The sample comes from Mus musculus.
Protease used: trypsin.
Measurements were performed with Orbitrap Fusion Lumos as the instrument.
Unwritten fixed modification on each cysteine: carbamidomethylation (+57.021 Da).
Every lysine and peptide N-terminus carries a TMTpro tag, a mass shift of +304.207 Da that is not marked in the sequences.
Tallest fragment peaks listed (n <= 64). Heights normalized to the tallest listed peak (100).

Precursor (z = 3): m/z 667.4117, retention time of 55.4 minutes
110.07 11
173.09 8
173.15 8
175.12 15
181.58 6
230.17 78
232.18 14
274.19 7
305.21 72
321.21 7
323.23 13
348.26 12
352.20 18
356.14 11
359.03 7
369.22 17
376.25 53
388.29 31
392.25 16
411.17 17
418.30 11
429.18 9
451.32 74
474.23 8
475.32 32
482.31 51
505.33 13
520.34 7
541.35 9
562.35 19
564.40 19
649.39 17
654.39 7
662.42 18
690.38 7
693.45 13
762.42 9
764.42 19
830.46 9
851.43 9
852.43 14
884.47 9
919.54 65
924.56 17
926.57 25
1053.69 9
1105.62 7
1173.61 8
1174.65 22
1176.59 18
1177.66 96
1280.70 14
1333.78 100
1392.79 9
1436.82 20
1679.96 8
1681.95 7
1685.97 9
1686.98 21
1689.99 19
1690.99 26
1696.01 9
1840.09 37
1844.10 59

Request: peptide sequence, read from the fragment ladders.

Converting the precursor at m/z 667.4117 (3+) to neutral mass gives 1999.213 Da.

y series, read from the C-terminus, starting from water plus a proton (19.018):
y1 451.32: +432.30 = K(+304.21)
y2 564.40: +113.08 = L/I
y3 693.45: +129.05 = E
y5 919.54: +226.09 = a gap that fits E + P (order open)
End of the y ladder to MH+: 1080.68 = a gap of unknown composition

b ions, from the N-terminus, starting at a proton (1.007):
b1 376.25: +375.24 = A with the terminal +304.21
b2 475.32: +99.07 = V
b3 562.35: +87.03 = S
b4 649.39: +87.04 = S
b ion 1436.82: +787.43 = a gap of unknown composition
The last b ion falls 545.39 short of MH+ minus water, which corresponds to a gap that fits K(+304.21) + L/I (order open)

Joining the ladders at b 649.39 and y 919.54: 432.30 = K(+304.21)

Result: AVSSK[226.09 Da]ELK, incomplete where a mass is shown. L stands for leucine or isoleucine, which have the same mass.

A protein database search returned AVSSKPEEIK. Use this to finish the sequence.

- PE: calculated 226.095, observed 226.09
Whole peptide: calculated 1999.214 Da, measured 1999.213.

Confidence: confident, 99%
Marked peaks:
y1+	451.32
whole tag	305.21
y5+	919.54
b1+	376.25
b2+	475.32
b8+	1436.82
b3+	562.35
y2+	564.40
b4+	649.39
y3+	693.45
a1+	348.26
PEE internal	356.14
b5++	541.35
b7++	654.39